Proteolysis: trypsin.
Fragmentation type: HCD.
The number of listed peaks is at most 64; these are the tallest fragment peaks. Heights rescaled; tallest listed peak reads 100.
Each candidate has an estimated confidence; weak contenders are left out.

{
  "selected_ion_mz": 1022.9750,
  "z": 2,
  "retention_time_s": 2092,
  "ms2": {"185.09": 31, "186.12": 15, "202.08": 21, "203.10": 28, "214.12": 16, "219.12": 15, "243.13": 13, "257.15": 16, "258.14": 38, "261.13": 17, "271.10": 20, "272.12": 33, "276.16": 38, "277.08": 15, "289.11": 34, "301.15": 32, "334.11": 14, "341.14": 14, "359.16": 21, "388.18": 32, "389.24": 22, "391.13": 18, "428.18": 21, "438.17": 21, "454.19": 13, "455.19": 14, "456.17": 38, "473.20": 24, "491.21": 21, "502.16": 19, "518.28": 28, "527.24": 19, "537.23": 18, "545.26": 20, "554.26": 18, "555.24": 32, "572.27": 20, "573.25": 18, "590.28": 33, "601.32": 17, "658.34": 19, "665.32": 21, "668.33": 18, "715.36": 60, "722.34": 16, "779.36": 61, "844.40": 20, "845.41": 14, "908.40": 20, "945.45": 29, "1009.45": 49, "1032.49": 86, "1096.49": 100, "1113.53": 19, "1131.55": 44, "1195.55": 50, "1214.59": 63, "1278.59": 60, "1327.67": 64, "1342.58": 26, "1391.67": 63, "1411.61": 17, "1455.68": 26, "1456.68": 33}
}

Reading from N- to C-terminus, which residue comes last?
Lysine, i.e. K.

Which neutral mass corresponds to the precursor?
2043.935 Da, which is the difference m/z − 1.00728 multiplied by 2.

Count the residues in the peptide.
The peptide is 19 residues long.

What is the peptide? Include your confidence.
- TTSSNVLM(ox)VSTEGGM(ox)EIEK	99%

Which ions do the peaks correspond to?
ion	m/z
y10	1096.49
y10-CH4SO	1032.49
y13-CH4SO	1391.67
y7	779.36
y12-CH4SO	1278.59
y7-CH4SO	715.36
y11	1195.55
y9	1009.45
y11-CH4SO	1131.55
y2-H2O	258.14
y2	276.16
int SSN	289.11
b6	590.28
y13 13C	1456.68
b3-H2O	272.12
int SSNV	388.18
int SNV	301.15
b2-H2O	185.09
y9-CH4SO	945.45
y4	518.28
b2	203.10
y12	1342.58
y13	1455.68
b5-H2O	473.20
y3	389.24
b4-H2O	359.16
b5	491.21
y5	665.32
b6-H2O	572.27
int SSN-H2O	271.10
y8-CH4SO	844.40
y8	908.40
y6-CH4SO	658.34
b6-NH3	573.25
int EGGM(ox)	391.13
y5-CH4SO	601.32
y6	722.34
int GM(ox)E	334.11

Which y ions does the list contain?
y2, y3, y4, y5, y6, y7, y8, y9, y10, y11, y12 and y13.